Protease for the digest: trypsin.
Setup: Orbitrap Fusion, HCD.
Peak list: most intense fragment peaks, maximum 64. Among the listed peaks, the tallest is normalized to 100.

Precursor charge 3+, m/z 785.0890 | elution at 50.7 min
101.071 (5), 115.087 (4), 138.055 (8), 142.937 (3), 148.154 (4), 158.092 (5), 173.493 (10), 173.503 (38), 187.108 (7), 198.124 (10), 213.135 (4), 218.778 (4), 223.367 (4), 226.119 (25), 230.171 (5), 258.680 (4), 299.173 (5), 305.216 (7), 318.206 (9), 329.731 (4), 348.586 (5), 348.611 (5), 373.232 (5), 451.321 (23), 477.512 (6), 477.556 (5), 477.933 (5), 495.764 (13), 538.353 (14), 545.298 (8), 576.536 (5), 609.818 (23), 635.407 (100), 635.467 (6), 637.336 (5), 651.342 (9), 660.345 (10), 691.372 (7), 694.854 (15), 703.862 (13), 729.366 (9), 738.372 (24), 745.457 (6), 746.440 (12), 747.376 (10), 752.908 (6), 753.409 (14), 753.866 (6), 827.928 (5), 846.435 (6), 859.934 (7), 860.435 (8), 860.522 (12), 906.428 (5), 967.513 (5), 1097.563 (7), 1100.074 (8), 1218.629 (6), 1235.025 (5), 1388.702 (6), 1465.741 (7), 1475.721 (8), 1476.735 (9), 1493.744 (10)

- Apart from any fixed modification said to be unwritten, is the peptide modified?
  Yes, specifically a TMTpro tag on the N-terminus and a TMTpro tag on K16.

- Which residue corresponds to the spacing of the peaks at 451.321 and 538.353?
  The spacing of 87.032 matches serine (S), whose residue mass is 87.032.

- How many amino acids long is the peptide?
  It has 16 residues.

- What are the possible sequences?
    [TMTpro]-DRDEVAVETSSPQPSK[TMTpro]	0.99

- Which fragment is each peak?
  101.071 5 immonium Q
115.087 4 ?
138.055 8 ?
142.937 3 ?
148.154 4 ?
158.092 5 ?
173.493 10 ?
173.503 38 ?
187.108 7 ?
198.124 10 int(PQ-CO)
213.135 4 ?
218.778 4 ?
223.367 4 ?
226.119 25 int(PQ)
230.171 5 ?
258.680 4 ?
299.173 5 ?
305.216 7 whole tag
318.206 9 y3²⁺
329.731 4 ?
348.586 5 ?
348.611 5 ?
373.232 5 y4-H2O²⁺
451.321 23 y1
477.512 6 ?
477.556 5 ?
477.933 5 ?
495.764 13 b6²⁺
538.353 14 y2
545.298 8 b7²⁺
576.536 5 ?
609.818 23 b8²⁺
635.407 100 y3
635.467 6 ?
637.336 5 ?
651.342 9 b9-H2O²⁺
660.345 10 b9²⁺
691.372 7 b3
694.854 15 b10-H2O²⁺
703.862 13 b10²⁺
729.366 9 ?
738.372 24 b11-H2O²⁺
745.457 6 y4-H2O
746.440 12 y4-NH3
747.376 10 b11²⁺
752.908 6 ?
753.409 14 ?
753.866 6 ?
827.928 5 ?
846.435 6 ?
859.934 7 b13²⁺
860.435 8 b13²⁺+i
860.522 12 y5
906.428 5 ?
967.513 5 y15²⁺
1097.563 7 ?
1100.074 8 ?
1218.629 6 b8
1235.025 5 ?
1388.702 6 b10-H2O
1465.741 7 a11
1475.721 8 b11-H2O
1476.735 9 b11-H2O+i
1493.744 10 b11

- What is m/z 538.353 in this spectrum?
  m/z 538.353 is y2: the last 2 residues (SK), charge 1+.